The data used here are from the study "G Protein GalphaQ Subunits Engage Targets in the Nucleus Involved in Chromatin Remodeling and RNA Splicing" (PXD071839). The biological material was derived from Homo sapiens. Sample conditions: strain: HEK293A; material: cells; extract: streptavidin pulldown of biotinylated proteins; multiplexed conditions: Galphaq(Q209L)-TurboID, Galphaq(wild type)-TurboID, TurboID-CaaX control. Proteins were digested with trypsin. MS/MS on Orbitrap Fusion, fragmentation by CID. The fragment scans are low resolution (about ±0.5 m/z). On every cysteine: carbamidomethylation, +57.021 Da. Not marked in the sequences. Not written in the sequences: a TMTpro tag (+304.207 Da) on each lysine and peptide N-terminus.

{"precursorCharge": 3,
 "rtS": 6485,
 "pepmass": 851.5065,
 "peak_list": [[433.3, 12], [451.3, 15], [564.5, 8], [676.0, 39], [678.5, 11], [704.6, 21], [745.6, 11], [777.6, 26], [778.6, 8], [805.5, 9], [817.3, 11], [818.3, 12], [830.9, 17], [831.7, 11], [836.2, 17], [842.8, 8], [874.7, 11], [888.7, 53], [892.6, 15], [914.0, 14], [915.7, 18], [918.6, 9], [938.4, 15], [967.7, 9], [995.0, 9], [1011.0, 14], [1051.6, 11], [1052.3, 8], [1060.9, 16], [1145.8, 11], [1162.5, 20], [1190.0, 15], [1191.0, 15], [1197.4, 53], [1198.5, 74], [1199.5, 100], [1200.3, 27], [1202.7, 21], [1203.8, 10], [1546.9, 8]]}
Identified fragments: y1+ = 451.3, y2+ = 564.5, y3+ = 678.5, y4+ = 777.6, y5+ = 892.6, y8+ = 1145.8, y9+ = 1202.7, y10++ = 818.3, y11++ = 874.7, y13++ = 967.7, y14++ = 1011.0, y15++ = 1060.9, b1+ = 433.3, b5+ = 805.5, b6+ = 918.6, b7++ = 676.0, b8++ = 704.6, b11++ = 830.9, b12++ = 888.7, b14++ = 995.0, b15++ or y15-H2O++ = 1051.6, y4+ isotope = 778.6, y9+ isotope = 1203.8
Plausible peptides:
1) QVSGELKGPGVDVNLK: 0.99
Modifications: only the fixed ones
Molecular formula: C95[13C]21H197N23[15N]6O33
Share of listed intensity explained: 46%
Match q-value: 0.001
Protein match: Neuroblast differentiation-associated protein AHNAK (AHNAK, Q09666)
Taxon: Homo sapiens
Neutral mass: 2551.498 Da
Termini: one end was not made by the enzyme